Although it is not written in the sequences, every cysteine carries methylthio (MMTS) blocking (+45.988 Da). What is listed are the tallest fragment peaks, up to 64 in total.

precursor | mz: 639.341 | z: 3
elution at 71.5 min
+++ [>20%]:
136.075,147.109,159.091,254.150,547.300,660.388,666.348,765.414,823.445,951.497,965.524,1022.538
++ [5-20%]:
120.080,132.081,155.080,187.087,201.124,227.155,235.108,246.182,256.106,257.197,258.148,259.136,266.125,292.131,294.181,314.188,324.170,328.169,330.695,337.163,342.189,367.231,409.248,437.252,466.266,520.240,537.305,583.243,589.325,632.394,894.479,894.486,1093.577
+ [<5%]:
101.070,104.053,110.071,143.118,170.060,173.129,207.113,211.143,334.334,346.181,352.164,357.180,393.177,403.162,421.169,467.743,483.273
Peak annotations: 246.182 y2, 409.248 y3, 466.266 y4, 537.305 y5, 666.348 y6, 765.414 y7, 951.497 y8, 1022.538 y9, 1093.577 y10, 266.125 b3, 337.163 b4, 547.300 b6, 660.388 b7, 330.695 b7++, 823.445 b8, 894.486 b9, 965.524 b10, 483.273 b10++, 467.743 y8-NH3++, 632.394 a7, 207.113 internal YA-CO, 211.143 internal PI, 235.108 internal YA, 292.131 internal AGY, 357.180 internal VEAG, 110.071 imm H, 136.075 imm Y, 159.091 imm W
Best hit: GHAAPILYAAWVEAGYVK (prob. 99%)
Modified residues: none; Backbone bonds with an ion: 13 of 17; Order not shown by the fragments: G1-A3, P5-I6, V17-K18

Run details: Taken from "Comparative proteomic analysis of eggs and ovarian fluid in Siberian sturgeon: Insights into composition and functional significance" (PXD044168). Sample origin: Acipenser baerii. The proteins underwent trypsin digestion. The mass spectrometer used for acquisition was Orbitrap Exploris 480.